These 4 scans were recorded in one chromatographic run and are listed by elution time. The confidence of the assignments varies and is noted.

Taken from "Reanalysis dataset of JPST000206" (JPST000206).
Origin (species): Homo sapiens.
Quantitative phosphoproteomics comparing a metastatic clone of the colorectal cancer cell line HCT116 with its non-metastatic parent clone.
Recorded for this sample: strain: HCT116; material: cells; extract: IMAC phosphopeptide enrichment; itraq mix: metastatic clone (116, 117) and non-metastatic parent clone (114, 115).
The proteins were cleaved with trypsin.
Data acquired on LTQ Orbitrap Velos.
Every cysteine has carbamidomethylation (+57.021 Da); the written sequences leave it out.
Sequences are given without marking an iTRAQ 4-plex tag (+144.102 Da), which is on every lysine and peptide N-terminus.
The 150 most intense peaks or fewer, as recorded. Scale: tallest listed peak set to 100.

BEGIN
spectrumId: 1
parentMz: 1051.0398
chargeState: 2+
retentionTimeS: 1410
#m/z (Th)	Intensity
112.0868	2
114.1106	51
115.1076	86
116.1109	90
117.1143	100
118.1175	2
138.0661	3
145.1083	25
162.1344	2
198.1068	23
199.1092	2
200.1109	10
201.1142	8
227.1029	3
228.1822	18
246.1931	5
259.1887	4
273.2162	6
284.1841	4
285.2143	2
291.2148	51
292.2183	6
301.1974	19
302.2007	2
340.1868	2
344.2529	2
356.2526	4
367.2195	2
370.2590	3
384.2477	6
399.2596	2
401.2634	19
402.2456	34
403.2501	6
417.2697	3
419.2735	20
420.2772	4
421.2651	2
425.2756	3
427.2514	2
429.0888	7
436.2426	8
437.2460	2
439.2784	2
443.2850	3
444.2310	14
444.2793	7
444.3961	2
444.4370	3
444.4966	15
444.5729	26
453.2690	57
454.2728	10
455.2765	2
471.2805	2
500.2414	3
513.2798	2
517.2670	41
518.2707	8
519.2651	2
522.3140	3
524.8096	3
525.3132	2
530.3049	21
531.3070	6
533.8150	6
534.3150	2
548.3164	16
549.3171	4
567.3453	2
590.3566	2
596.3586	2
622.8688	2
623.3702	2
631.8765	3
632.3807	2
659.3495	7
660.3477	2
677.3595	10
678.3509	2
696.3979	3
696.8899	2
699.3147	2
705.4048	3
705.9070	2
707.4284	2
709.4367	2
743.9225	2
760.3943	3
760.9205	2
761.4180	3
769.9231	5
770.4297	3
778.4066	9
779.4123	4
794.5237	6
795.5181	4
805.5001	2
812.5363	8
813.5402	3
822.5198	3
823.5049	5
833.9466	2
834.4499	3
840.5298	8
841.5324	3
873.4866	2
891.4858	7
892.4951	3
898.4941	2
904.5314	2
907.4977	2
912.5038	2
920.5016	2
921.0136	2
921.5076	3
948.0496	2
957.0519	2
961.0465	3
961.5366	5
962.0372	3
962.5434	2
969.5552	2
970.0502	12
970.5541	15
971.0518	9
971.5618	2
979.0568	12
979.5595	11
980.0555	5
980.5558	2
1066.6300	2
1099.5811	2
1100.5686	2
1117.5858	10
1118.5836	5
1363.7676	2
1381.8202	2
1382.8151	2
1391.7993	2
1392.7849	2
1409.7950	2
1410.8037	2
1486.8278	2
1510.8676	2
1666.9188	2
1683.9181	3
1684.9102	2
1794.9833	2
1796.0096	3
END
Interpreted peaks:
m/z 112.0868: immonium R-NH3
m/z 114.1106: tag reporter
m/z 115.1076: tag reporter
m/z 116.1109: tag reporter
m/z 117.1143: tag reporter
m/z 118.1175: tag reporter isotope
m/z 145.1083: tag ion
m/z 273.2162: a1+
m/z 291.2148: y1+
m/z 292.2183: y1+ isotope
m/z 340.1868: internal PEL
m/z 384.2477: b2-CH4SO+
m/z 401.2634: y2-H2O+
m/z 402.2456: y2-NH3+
m/z 403.2501: y2-NH3+ isotope
m/z 419.2735: y2+
m/z 420.2772: y2+ isotope
m/z 517.2670: b3-H3PO4+
m/z 518.2707: b3-H3PO4+ isotope
m/z 519.2651: b3-H3PO4+ 2nd isotope
m/z 530.3049: y3-H2O+
m/z 531.3070: y3-H2O+ isotope
m/z 548.3164: y3+
m/z 549.3171: y3+ isotope
m/z 596.3586: internal PKPE
m/z 659.3495: y4-H2O+
m/z 660.3477: y4-H2O+ isotope
m/z 677.3595: y4+
m/z 699.3147: internal PELTEE
m/z 709.4367: internal PKPEL
m/z 743.9225: y10++
m/z 760.3943: y5-H2O+
m/z 778.4066: y5+
m/z 779.4123: y5+ isotope
m/z 873.4866: y6-H2O+
m/z 891.4858: y6+
m/z 892.4951: y6+ isotope
m/z 920.5016: b5-CH4SO+
m/z 1099.5811: y8-H2O+
m/z 1100.5686: y8-NH3+
m/z 1117.5858: y8+
m/z 1118.5836: y8+ isotope
m/z 1486.8278: y10+
Possible sequences:
- RM[+15.9949]S[+79.9663]PKPELTEEQK (prob. 99%)

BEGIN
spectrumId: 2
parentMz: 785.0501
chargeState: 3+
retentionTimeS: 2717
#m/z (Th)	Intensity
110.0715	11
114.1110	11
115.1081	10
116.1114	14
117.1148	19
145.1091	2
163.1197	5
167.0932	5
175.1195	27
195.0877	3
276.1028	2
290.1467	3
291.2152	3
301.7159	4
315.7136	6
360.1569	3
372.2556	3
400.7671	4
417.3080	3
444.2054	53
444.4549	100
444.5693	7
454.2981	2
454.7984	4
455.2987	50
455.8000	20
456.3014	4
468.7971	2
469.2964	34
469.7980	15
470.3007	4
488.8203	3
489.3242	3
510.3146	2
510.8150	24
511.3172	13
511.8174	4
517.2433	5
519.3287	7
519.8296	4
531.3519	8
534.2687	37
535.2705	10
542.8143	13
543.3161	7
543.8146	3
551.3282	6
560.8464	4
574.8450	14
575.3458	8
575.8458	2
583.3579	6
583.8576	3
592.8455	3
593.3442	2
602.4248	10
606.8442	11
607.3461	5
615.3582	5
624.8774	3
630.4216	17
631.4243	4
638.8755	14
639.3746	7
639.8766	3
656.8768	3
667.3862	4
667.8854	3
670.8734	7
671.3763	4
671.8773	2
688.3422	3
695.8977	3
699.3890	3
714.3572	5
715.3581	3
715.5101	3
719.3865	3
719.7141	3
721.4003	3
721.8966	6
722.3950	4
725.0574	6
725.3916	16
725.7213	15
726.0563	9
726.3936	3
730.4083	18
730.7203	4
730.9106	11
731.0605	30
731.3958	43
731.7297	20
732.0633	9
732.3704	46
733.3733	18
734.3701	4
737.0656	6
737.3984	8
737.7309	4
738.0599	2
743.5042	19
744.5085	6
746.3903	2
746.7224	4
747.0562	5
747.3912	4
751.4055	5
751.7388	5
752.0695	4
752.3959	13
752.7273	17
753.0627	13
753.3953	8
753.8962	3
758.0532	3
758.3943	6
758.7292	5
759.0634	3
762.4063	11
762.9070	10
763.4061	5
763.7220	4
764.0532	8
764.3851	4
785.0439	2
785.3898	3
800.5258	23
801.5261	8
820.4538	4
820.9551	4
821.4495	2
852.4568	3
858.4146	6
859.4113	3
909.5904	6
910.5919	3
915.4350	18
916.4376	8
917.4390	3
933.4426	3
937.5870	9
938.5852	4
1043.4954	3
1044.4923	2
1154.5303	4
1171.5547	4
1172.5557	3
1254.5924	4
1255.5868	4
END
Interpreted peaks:
m/z 110.0715: immonium H
m/z 114.1110: tag reporter
m/z 115.1081: tag reporter
m/z 116.1114: tag reporter
m/z 117.1148: tag reporter
m/z 145.1091: tag ion
m/z 167.0932: internal GH-CO
m/z 175.1195: y1+
m/z 195.0877: internal GH
m/z 276.1028: internal M[+15.9949]Q
m/z 290.1467: y2+
m/z 315.7136: b3++
m/z 360.1569: internal PFD
m/z 372.2556: b4++
m/z 400.7671: b5++
m/z 417.3080: b1+
m/z 469.2964: b6++
m/z 469.7980: b6++ isotope
m/z 470.3007: b6++ 2nd isotope
m/z 517.2433: y4-NH3+
m/z 531.3519: b2+
m/z 534.2687: y4+
m/z 535.2705: y4+ isotope
m/z 542.8143: b7++
m/z 543.3161: b7++ isotope
m/z 543.8146: b7++ 2nd isotope
m/z 602.4248: a3+
m/z 606.8442: b8++
m/z 607.3461: b8++ isotope
m/z 630.4216: b3+
m/z 631.4243: b3+ isotope
m/z 670.8734: b9++
m/z 671.3763: b9++ isotope
m/z 671.8773: b9++ 2nd isotope
m/z 699.3890: b10++
m/z 714.3572: y6-H2O+
m/z 715.3581: y6-H2O+ isotope
m/z 715.5101: a4+
m/z 719.3865: b11-NH3++
m/z 732.3704: y6+
m/z 733.3733: y6+ isotope
m/z 734.3701: y6+ 2nd isotope
m/z 743.5042: b4+
m/z 744.5085: b4+ isotope
m/z 752.3959: precursor-H3PO4+++
m/z 752.7273: precursor-H3PO4+++ isotope
m/z 753.0627: precursor-H3PO4+++ 2nd isotope
m/z 753.3953: precursor-H3PO4+++ 3rd isotope
m/z 762.4063: b12-H3PO4++
m/z 762.9070: b12-H3PO4++ isotope
m/z 763.4061: b12-H3PO4++ 2nd isotope
m/z 763.7220: precursor-CH4SO+++
m/z 764.0532: precursor-CH4SO+++ isotope
m/z 764.3851: precursor-CH4SO+++ 2nd isotope
m/z 785.0439: precursor+++
m/z 785.3898: precursor+++ isotope
m/z 800.5258: b5+
m/z 801.5261: b5+ isotope
m/z 858.4146: y8-H3PO4+
m/z 859.4113: y8-H3PO4+ isotope
m/z 909.5904: a6+
m/z 910.5919: a6+ isotope
m/z 915.4350: y9-H3PO4+
m/z 916.4376: y9-H3PO4+ isotope
m/z 917.4390: y9-H3PO4+ 2nd isotope
m/z 937.5870: b6+
m/z 938.5852: b6+ isotope
m/z 1043.4954: y10-H3PO4+
m/z 1044.4923: y10-H3PO4+ isotope
m/z 1171.5547: y11-H3PO4+
m/z 1172.5557: y11-H3PO4+ isotope
Possible sequences:
- KNVLGHM[+15.9949]QQGGS[+79.9663]PTPFDR (prob. 99%)

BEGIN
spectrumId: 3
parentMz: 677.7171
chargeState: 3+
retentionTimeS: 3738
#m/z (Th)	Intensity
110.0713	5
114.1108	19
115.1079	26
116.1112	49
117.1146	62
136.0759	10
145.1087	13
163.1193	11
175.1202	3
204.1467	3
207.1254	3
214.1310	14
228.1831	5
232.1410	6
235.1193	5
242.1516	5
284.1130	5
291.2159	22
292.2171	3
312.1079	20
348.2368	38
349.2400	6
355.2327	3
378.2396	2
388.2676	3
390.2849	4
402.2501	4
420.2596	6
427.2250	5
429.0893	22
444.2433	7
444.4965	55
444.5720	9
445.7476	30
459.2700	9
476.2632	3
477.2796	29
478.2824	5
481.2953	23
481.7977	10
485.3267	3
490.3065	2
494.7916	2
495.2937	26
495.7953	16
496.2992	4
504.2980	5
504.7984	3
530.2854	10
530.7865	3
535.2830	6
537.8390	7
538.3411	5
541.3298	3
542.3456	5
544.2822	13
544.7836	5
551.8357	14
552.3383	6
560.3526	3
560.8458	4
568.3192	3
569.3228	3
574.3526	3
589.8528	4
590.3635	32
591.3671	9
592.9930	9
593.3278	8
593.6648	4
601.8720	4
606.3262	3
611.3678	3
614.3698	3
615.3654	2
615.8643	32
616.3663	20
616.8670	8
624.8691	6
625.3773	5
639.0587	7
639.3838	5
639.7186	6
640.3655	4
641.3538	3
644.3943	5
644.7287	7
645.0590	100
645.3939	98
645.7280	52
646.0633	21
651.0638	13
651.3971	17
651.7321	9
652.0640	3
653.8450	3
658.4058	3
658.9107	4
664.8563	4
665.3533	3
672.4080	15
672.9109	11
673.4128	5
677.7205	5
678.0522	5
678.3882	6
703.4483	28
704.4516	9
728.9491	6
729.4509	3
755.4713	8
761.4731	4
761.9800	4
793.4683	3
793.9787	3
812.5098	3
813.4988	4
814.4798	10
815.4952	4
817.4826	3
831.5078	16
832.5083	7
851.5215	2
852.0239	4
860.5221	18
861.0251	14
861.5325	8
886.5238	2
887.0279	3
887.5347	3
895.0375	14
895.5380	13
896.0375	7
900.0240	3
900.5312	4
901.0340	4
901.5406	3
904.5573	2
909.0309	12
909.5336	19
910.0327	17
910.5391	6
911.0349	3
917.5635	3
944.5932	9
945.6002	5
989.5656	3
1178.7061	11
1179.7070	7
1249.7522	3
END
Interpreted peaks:
m/z 110.0713: immonium H
m/z 114.1108: tag reporter
m/z 115.1079: tag reporter
m/z 116.1112: tag reporter
m/z 117.1146: tag reporter
m/z 145.1087: tag ion
m/z 207.1254: internal PH-CO
m/z 235.1193: internal PH
m/z 242.1516: internal LQ
m/z 284.1130: a1+
m/z 291.2159: y1+
m/z 292.2171: y1+ isotope
m/z 312.1079: b1+
m/z 348.2368: y2+
m/z 349.2400: y2+ isotope
m/z 355.2327: internal LQL
m/z 378.2396: b5-H3PO4++
m/z 427.2250: b5++
m/z 459.2700: y3-H2O+
m/z 476.2632: internal PHLQ
m/z 477.2796: y3+
m/z 478.2824: y3+ isotope
m/z 495.2937: b7-H3PO4++
m/z 495.7953: b7-H3PO4++ isotope
m/z 496.2992: b7-H3PO4++ 2nd isotope
m/z 541.3298: y8++
m/z 542.3456: internal PTKA
m/z 544.2822: b7++
m/z 544.7836: b7++ isotope
m/z 551.8357: b8-H3PO4++
m/z 552.3383: b8-H3PO4++ isotope
m/z 589.8528: y9++
m/z 590.3635: y4+
m/z 591.3671: y4+ isotope
m/z 615.8643: b9-H3PO4++
m/z 616.3663: b9-H3PO4++ isotope
m/z 616.8670: b9-H3PO4++ 2nd isotope
m/z 645.0590: precursor-H3PO4+++
m/z 645.3939: precursor-H3PO4+++ isotope
m/z 645.7280: precursor-H3PO4+++ 2nd isotope
m/z 646.0633: precursor-H3PO4+++ 3rd isotope
m/z 664.8563: b9++
m/z 665.3533: b9++ isotope
m/z 672.4080: b10-H3PO4++
m/z 672.9109: b10-H3PO4++ isotope
m/z 673.4128: b10-H3PO4++ 2nd isotope
m/z 677.7205: precursor+++
m/z 678.0522: precursor+++ isotope
m/z 678.3882: precursor+++ 2nd isotope
m/z 703.4483: y5+
m/z 704.4516: y5+ isotope
m/z 728.9491: b11-H3PO4++
m/z 729.4509: b11-H3PO4++ isotope
m/z 755.4713: b5-H3PO4+
m/z 761.4731: y11++
m/z 761.9800: y11++ isotope
m/z 793.4683: b12-H3PO4++
m/z 793.9787: b12-H3PO4++ isotope
m/z 813.4988: y6-H2O+
m/z 814.4798: y6-NH3+
m/z 815.4952: y6-NH3+ isotope
m/z 831.5078: y6+
m/z 832.5083: y6+ isotope
m/z 851.5215: y13-H2O++
m/z 852.0239: y13-H2O++ isotope
m/z 860.5221: y13++
m/z 861.0251: y13++ isotope
m/z 861.5325: y13++ 2nd isotope
m/z 944.5932: y7+
m/z 945.6002: y7+ isotope
m/z 1178.7061: y9+
m/z 1179.7070: y9+ isotope
m/z 1249.7522: y10+
Possible sequences:
- S[+79.9663]PTKAPHLQLIEGK (prob. 95%)

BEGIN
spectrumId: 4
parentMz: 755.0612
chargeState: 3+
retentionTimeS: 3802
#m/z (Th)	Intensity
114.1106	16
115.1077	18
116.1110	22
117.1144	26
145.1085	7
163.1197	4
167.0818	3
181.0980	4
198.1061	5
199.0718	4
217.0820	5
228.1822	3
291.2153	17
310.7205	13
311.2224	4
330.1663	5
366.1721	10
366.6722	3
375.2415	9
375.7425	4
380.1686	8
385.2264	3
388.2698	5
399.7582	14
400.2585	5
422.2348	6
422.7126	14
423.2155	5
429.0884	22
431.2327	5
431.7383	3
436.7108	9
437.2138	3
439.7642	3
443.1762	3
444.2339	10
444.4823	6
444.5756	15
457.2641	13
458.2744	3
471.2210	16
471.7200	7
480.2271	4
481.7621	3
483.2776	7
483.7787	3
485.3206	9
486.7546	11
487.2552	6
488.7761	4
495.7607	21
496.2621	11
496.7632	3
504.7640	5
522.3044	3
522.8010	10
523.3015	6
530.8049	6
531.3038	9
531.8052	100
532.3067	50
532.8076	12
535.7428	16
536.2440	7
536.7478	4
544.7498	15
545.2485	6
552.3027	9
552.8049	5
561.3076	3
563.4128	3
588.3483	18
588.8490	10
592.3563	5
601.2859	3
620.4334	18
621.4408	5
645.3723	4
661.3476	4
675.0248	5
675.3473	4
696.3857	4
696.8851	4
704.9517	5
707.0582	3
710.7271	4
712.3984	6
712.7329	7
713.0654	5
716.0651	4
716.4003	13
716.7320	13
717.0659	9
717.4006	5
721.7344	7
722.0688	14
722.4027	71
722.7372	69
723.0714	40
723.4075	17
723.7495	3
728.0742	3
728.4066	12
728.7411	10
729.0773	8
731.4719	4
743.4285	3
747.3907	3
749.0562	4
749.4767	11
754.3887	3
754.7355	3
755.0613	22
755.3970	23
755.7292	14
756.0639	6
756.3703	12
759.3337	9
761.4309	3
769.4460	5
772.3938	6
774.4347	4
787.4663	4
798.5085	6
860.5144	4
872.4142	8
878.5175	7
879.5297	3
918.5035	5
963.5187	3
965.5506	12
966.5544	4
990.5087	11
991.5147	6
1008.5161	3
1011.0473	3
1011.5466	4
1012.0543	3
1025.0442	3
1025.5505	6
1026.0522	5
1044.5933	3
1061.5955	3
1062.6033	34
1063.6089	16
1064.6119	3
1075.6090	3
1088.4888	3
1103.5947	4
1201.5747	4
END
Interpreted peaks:
m/z 114.1106: tag reporter
m/z 115.1077: tag reporter
m/z 116.1110: tag reporter
m/z 117.1144: tag reporter
m/z 145.1085: tag ion
m/z 199.0718: internal SE-H2O
m/z 217.0820: internal SE
m/z 291.2153: y1+
m/z 310.7205: y3++
m/z 311.2224: y3++ isotope
m/z 330.1663: internal ISE
m/z 375.2415: y4++
m/z 375.7425: y4++ isotope
m/z 380.1686: b5++
m/z 436.7108: b6++
m/z 437.2138: b6++ isotope
m/z 439.7642: y5++
m/z 443.1762: internal PSEE
m/z 457.2641: b3-H3PO4+
m/z 458.2744: b3-H3PO4+ isotope
m/z 471.2210: b7-H2O++
m/z 471.7200: b7-H2O++ isotope
m/z 480.2271: b7++
m/z 483.2776: y6++
m/z 483.7787: y6++ isotope
m/z 495.7607: b8-H3PO4++
m/z 496.2621: b8-H3PO4++ isotope
m/z 496.7632: b8-H3PO4++ 2nd isotope
m/z 522.8010: y7-H2O++
m/z 523.3015: y7-H2O++ isotope
m/z 531.8052: y7++
m/z 532.3067: y7++ isotope
m/z 532.8076: y7++ 2nd isotope
m/z 535.7428: b8-H2O++
m/z 536.2440: b8-H2O++ isotope
m/z 536.7478: b8-H2O++ 2nd isotope
m/z 544.7498: b8++
m/z 545.2485: b8++ isotope
m/z 552.3027: b9-H3PO4++
m/z 552.8049: b9-H3PO4++ isotope
m/z 563.4128: y2+
m/z 588.3483: y8++
m/z 588.8490: y8++ isotope
m/z 601.2859: b9++
m/z 620.4334: y3+
m/z 621.4408: y3+ isotope
m/z 661.3476: b5-H3PO4+
m/z 696.3857: y10++
m/z 696.8851: y10++ isotope
m/z 722.4027: precursor-H3PO4+++
m/z 722.7372: precursor-H3PO4+++ isotope
m/z 723.0714: precursor-H3PO4+++ 2nd isotope
m/z 723.4075: precursor-H3PO4+++ 3rd isotope
m/z 731.4719: y4-H2O+
m/z 749.0562: precursor-H2O+++
m/z 749.4767: y4+
m/z 755.0613: precursor+++
m/z 755.3970: precursor+++ isotope
m/z 755.7292: precursor+++ 2nd isotope
m/z 756.0639: precursor+++ 3rd isotope
m/z 759.3337: b5+
m/z 772.3938: internal PSEEGK
m/z 774.4347: b6-H3PO4+
m/z 860.5144: y5-H2O+
m/z 872.4142: b6+
m/z 878.5175: y5+
m/z 879.5297: y5+ isotope
m/z 965.5506: y6+
m/z 966.5544: y6+ isotope
m/z 990.5087: b8-H3PO4+
m/z 991.5147: b8-H3PO4+ isotope
m/z 1044.5933: y7-H2O+
m/z 1062.6033: y7+
m/z 1063.6089: y7+ isotope
m/z 1064.6119: y7+ 2nd isotope
m/z 1088.4888: b8+
m/z 1103.5947: b9-H3PO4+
m/z 1201.5747: b9+
Possible sequences:
- RSS[+79.9663]GFISELPSEEGKK (prob. 60%)
- RS[+79.9663]SGFISELPSEEGKK (prob. 35%)
These differ only in where the modification sits.